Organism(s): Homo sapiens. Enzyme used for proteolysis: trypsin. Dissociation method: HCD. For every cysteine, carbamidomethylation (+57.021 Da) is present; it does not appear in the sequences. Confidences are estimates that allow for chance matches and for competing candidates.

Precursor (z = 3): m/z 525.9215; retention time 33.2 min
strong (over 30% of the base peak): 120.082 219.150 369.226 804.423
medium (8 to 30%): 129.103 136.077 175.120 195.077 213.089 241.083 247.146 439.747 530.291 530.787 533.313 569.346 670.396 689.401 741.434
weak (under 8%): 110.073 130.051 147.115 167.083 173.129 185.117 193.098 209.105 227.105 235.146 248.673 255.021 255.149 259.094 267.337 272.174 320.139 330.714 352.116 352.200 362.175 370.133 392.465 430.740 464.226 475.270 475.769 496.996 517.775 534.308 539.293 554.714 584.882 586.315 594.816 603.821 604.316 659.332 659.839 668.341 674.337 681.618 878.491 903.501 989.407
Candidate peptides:
1. (-17.03)-QEEEQAHATSLPPR	firm
Monoisotopic mass: 1574.7325 Da
Protein: Oxysterols receptor LXR-alpha (NR1H3, Q13133)
Protein positions: 182-195
Species: Homo sapiens
Peaks accounted for: {"110.073": "imm H", "175.120": "y1", "185.117": "y3^2", "213.089": "a2", "241.083": "b2", "255.149": "y2-NH3", "272.174": "y2", "352.116": "b3-H2O", "352.200": "y3-NH3", "369.226": "y3", "370.133": "b3", "430.740": "y8-H2O^2", "439.747": "y8^2", "475.270": "y9^2", "530.291": "y10-H2O^2", "530.787": "y10-NH3^2", "539.293": "y10^2", "569.346": "y5", "594.816": "y11-H2O^2", "603.821": "y11^2", "659.332": "y12-H2O^2", "659.839": "y12-NH3^2", "668.341": "y12^2", "670.396": "y6", "741.434": "y7", "878.491": "y8", "989.407": "b9-H2O"}